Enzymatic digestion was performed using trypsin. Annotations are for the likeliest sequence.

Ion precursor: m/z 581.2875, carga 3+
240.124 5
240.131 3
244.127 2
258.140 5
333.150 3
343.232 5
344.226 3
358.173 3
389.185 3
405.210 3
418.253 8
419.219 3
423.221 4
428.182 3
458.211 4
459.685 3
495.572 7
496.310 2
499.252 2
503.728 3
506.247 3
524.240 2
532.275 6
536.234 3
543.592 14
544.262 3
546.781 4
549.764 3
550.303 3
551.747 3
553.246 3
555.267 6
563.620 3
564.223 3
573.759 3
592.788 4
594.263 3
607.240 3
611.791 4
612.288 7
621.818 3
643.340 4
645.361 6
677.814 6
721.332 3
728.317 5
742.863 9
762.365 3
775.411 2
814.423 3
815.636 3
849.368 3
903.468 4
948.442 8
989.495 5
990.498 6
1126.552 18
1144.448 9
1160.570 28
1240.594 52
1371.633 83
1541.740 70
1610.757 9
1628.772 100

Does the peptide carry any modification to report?
Negative.

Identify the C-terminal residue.
R = arginine.

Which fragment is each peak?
[(532.275, "y4"), (645.361, "y5"), (423.221, "y7++"), (989.495, "y9"), (1126.552, "y10"), (1240.594, "y12"), (1371.633, "y13"), (742.863, "y14++"), (1541.740, "y15"), (1628.772, "y16"), (543.592, "y16+++"), (258.140, "b3"), (555.267, "y10-NH3++"), (611.791, "y12-H2O++"), (612.288, "y12-NH3++"), (677.814, "y13-NH3++"), (762.365, "y15-H2O++"), (1610.757, "y16-H2O"), (240.131, "b3-H2O"), (244.127, "int(DK)"), (358.173, "int(DKN)"), (389.185, "int(SGLM)"), (990.498, "y9 isotope")]

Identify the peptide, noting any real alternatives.
ISGLMGGHSGAEIDKNR, very strong